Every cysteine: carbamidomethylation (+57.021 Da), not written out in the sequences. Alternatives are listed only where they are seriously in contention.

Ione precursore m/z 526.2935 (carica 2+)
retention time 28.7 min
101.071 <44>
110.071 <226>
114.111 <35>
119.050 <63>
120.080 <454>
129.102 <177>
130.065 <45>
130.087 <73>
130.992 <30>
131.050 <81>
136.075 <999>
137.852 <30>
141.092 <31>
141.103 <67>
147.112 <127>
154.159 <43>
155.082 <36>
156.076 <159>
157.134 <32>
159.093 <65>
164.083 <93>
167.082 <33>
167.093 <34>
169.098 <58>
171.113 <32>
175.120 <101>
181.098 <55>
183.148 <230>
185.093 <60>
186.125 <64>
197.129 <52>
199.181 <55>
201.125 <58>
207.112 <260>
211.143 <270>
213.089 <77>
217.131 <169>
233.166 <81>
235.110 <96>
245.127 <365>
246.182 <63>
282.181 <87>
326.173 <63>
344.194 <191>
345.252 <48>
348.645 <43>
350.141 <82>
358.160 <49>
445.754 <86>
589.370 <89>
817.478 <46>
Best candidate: YADLPFVVK (80%); or anything else (20%)
Measured neutral mass: 1050.572 Da
Annotation:
- 120.08: imm(F)
- 129.10: y1-H2O+
- 130.09: y1-NH3+
- 136.08: imm(Y)
- 147.11: y1+
- 207.11: a2+
- 235.11: b2+
- 246.18: y2+
- 326.17: int. DLP
- 345.25: y3+
- 350.14: b3+
- 589.37: y5+
- 817.48: y7+

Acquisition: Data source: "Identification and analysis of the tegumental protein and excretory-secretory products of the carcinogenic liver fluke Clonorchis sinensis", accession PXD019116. Species in the dataset: Rattus norvegicus and Clonorchis sinensis. Conditions of this sample: time: adult stage. Digestion of the proteins employed trypsin. MS used: LTQ Orbitrap Elite.